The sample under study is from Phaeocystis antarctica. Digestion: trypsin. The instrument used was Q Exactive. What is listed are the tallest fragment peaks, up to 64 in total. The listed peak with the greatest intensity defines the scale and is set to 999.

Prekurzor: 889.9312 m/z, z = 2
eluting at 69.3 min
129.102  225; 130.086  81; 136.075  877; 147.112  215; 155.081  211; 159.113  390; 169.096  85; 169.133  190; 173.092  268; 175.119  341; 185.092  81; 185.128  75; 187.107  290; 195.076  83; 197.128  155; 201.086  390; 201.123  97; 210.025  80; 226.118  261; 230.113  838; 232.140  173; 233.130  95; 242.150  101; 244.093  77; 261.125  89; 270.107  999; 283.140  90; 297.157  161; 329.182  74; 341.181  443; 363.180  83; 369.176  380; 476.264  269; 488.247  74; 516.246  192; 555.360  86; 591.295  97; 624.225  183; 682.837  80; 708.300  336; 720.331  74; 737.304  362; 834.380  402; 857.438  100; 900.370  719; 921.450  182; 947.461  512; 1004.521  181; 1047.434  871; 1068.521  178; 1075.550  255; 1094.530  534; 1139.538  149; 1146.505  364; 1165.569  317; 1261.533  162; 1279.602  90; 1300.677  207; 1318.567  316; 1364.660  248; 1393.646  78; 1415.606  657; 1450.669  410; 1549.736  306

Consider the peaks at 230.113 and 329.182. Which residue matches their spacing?
For a gap of 99.069, the match is valine (V), with residue mass 99.068.

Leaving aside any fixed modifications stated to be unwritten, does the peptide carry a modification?
No, none to report.

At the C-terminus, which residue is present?
Arginine, R.

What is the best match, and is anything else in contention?
TQVGNNAFLNEDLMGR, probability 0.99

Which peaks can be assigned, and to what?
230.113 b(2), 1094.530 y(9), 947.461 y(8), 1450.669 y(13), 834.380 y(7), 369.176 b(4)-NH3, 175.119 y(1), 1165.569 y(10), 1549.736 y(14), 476.264 y(4), 232.140 y(2), 591.295 y(5), 1279.602 y(11), 363.180 y(3), 1393.646 y(12), 720.331 y(6), 329.182 b(3)